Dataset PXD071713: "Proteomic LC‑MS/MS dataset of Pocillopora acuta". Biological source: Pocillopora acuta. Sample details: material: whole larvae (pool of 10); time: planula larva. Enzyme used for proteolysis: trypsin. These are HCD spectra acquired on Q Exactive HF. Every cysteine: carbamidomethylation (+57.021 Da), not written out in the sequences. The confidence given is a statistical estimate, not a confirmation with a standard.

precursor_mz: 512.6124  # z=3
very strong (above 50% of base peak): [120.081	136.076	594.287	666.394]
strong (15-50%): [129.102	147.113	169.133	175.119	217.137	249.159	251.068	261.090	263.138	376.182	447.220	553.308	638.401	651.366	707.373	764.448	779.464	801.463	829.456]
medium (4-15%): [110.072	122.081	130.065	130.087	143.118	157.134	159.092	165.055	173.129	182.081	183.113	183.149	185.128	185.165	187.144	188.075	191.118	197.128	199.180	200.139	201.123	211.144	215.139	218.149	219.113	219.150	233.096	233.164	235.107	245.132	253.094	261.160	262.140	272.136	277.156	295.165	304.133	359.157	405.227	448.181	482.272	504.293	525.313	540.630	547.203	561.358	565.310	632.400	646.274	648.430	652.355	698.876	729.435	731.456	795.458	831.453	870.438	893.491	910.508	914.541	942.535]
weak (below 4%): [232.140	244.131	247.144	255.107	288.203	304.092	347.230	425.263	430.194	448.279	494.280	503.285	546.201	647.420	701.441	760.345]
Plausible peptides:
  DRPLALYIFANDK, 0.99
Monoisotopic mass: 1534.8144 Da
Mass error: +0.6 ppm
Intensity explained: 54%
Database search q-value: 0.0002
Residues whose order the peaks leave open: D1-R2, P3-L4
Fragment matches:
* 147.11 = y1 +K
* 262.14 = y2 +D
* 376.18 = y3 +N
* 447.22 = y4 +A
* 594.29 = y5 +F
* 707.37 = y6 +I
* 870.44 = y7 +Y
* 272.14 = b2 +DR
* 482.27 = b4 +PL
* 553.31 = b5 +A
* 277.16 = b5++
* 666.39 = b6 +L
* 829.46 = b7 +Y
* 942.54 = b8 +I
* 129.10 = y1-H2O
* 130.09 = y1-NH3
* 244.13 = y2-H2O
* 359.16 = y3-NH3
* 430.19 = y4-NH3
* 255.11 = b2-NH3
* 525.31 = a5
* 638.40 = a6
* 801.46 = a7
* 914.54 = a8
* 157.13 = internal LA-CO
* 183.15 = internal PL-CO
* 185.13 = internal LA
* 191.12 = internal FA-CO
* 211.14 = internal PL
* 219.11 = internal FA
* 233.16 = internal IF-CO
* 261.16 = internal IF
* 448.18 = internal FAND
* 120.08 = F immonium
* 136.08 = Y immonium
Probably mixed in: IMFALTSIK [z=2] - b2 245.13, y3 347.23, y4 448.28, y5 561.36, y6 632.40, y7 779.46, y8 910.51